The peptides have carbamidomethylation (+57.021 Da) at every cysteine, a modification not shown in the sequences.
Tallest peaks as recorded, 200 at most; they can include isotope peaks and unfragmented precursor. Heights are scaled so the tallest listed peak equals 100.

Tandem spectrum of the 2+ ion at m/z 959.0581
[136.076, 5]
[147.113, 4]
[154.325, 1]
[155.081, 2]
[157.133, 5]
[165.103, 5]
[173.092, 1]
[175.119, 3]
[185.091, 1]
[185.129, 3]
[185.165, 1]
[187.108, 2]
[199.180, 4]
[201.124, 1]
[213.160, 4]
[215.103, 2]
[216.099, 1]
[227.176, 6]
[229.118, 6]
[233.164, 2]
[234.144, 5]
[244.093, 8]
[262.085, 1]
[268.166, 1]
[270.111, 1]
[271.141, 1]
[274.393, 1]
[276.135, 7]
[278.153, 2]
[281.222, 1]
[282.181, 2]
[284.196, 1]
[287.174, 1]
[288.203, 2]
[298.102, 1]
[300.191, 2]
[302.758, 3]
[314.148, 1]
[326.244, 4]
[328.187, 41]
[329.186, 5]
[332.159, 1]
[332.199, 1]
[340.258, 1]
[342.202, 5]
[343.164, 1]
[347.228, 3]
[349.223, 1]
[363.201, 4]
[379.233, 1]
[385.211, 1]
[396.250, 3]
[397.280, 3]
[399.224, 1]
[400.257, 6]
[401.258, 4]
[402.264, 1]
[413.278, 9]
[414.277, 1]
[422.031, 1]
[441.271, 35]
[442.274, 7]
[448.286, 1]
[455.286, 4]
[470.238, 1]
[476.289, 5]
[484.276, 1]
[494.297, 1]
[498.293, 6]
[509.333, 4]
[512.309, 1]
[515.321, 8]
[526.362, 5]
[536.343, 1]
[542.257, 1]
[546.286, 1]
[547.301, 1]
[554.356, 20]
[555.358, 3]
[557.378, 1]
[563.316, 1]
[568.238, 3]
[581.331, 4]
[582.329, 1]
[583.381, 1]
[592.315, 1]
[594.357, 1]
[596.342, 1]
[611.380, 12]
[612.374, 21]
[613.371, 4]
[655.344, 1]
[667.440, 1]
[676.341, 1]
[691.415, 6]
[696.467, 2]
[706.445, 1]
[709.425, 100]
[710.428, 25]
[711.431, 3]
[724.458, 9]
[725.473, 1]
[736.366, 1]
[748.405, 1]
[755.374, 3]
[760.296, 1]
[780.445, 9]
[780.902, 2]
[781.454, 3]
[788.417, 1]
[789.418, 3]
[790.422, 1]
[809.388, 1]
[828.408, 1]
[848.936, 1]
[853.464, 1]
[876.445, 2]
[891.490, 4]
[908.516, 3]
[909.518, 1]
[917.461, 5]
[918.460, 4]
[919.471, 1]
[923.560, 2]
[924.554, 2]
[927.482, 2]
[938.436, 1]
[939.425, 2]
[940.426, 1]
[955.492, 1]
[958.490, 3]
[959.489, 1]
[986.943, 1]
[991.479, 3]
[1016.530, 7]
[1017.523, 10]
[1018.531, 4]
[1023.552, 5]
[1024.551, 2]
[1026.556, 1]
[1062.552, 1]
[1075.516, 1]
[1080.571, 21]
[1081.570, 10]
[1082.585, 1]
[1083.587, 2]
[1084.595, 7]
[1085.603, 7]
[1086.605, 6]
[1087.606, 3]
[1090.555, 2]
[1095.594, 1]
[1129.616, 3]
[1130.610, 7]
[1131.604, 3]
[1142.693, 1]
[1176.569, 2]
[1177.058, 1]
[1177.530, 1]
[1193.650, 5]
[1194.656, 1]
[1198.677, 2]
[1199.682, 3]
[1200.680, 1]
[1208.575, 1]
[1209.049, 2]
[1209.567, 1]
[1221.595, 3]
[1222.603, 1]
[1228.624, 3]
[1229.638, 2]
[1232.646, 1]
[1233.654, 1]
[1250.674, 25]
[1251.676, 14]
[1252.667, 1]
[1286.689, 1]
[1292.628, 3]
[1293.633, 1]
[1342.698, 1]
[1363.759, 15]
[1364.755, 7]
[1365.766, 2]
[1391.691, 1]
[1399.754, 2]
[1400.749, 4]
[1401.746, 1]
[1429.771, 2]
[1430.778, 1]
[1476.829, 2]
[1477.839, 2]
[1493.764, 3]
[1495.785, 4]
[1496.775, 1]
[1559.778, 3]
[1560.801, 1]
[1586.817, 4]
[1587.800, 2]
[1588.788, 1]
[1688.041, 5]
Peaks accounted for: 147.113 -> y1; 157.133 -> int. AL-CO; 185.129 -> int. AL; 185.165 -> int. VL-CO; 187.108 -> int. DV-CO; 199.180 -> int. LI-CO; 201.124 -> a2; 213.160 -> int. VL; 215.103 -> int. DV; 216.099 -> int. DQ-CO; 227.176 -> int. LI; 229.118 -> b2; 234.144 -> y2; 244.093 -> int. DQ; 282.181 -> int. PAL; 284.196 -> int. IIG; 300.191 -> a3; 326.244 -> int. VLI; 328.187 -> b3; 340.258 -> int. LII; 343.164 -> int. GIGD; 347.228 -> y3; 363.201 -> int. APPP; 379.233 -> int. PPAL; 397.280 -> int. LIIG; 400.257 -> y4-H2O; 413.278 -> a4; 441.271 -> b4; 442.274 -> b4 iso1; 476.289 -> int. PPPAL; 498.293 -> y5-NH3; 515.321 -> y5; 526.362 -> a5; 536.343 -> b5-H2O; 554.356 -> b5; 555.358 -> b5 iso1; 563.316 -> int. PPPALS; 594.357 -> y6-H2O; 612.374 -> y6; 667.440 -> b6; 691.415 -> y7-H2O; 696.467 -> a7; 706.445 -> b7-H2O; 709.425 -> y7; 710.428 -> y7 iso1; 711.431 -> y7 iso2; 724.458 -> b7; 891.490 -> y9-NH3; 908.516 -> y9; 909.518 -> y9 iso1; 1023.552 -> y10; 1024.551 -> y10 iso1; 1062.552 -> y11-H2O; 1080.571 -> y11; 1081.570 -> y11 iso1; 1193.650 -> y12; 1194.656 -> y12 iso1; 1250.674 -> y13; 1251.676 -> y13 iso1; 1363.759 -> y14; 1364.755 -> y14 iso1; 1365.766 -> y14 iso2; 1476.829 -> y15; 1477.839 -> y15 iso1
Proposed sequence: IDVLIIGIGDQAPPPALSK - secure, 99%
Mods: none; Calculated mass: 1916.0983 Da; Error: +1.8 ppm; Intensity explained: 62%; Bonds covered: 15 of 18; Protein match: NADH dehydrogenase [ubiquinone] 1 alpha subcomplex assembly factor 3 (NdufAF3, Q9W1H9); Protein's organism: Drosophila melanogaster

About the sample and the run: Sample species: Drosophila melanogaster. Recorded for this sample: material: flight muscle. Digestion protease: trypsin. Note that the data were acquired on Q Exactive HF with HCD fragmentation.